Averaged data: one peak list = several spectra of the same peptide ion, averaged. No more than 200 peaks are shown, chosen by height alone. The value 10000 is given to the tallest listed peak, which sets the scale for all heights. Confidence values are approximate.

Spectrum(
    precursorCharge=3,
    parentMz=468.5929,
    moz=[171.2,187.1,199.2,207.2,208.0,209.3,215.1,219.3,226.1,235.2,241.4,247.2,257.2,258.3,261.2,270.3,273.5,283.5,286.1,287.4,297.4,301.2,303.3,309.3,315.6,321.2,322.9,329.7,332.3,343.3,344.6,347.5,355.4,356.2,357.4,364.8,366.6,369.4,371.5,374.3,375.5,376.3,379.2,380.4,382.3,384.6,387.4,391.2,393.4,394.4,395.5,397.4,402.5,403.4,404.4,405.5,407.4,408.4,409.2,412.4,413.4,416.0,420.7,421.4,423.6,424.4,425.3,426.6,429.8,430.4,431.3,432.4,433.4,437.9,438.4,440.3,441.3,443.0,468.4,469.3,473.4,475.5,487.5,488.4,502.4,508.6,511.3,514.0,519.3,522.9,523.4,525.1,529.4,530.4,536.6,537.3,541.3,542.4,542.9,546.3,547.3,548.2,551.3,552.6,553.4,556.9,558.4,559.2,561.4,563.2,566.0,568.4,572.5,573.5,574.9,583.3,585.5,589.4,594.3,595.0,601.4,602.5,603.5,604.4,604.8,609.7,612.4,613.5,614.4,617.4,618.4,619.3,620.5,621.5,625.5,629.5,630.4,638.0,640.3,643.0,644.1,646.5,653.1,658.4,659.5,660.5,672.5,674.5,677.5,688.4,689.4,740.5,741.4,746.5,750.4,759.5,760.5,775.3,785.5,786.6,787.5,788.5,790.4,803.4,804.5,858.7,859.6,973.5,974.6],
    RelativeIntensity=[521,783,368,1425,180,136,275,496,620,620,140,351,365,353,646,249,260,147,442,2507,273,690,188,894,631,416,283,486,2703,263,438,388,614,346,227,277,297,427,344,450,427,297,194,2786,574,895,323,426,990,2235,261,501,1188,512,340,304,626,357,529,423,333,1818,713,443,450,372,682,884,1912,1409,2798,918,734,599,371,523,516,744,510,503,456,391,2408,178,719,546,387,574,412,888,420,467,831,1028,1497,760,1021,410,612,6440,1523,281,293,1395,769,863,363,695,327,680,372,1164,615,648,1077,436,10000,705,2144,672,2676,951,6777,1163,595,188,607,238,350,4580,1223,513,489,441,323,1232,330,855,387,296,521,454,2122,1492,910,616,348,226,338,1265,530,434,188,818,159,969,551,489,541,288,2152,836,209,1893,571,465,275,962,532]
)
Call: VVRFVGEADVANK 0.99
Elemental formula: C62H102N18O19 | Intensity explained: 38% | Cleavages seen: 11 of 12 | Protein's organism: Schizosaccharomyces pombe
Peak identities: 171.2: a2; 199.2: b2; 261.2: y2; 309.3: y6(2+); 332.3: y3; 393.4: y8-H2O(2+); 394.4: b7(2+); 402.5: y8(2+); 429.8: b8(2+); 431.3: y4; 432.4: y4 13C; 487.5: b9(2+); 502.4: b4; 546.3: y5; 547.3: y5 13C; 601.4: b5; 602.5: b5 13C; 603.5: y11(2+); 617.4: y6; 618.4: y6 13C; 629.5: b12(2+); 653.1: y12(2+); 658.4: b6; 746.5: y7; 787.5: b7; 788.5: b7 13C; 803.4: y8; 804.5: y8 13C; 973.5: b9; 974.6: b9 13C

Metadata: The sample was taken from Schizosaccharomyces pombe. The experiment used CID for fragmentation. MS2 resolution: low (0.5 m/z tolerance).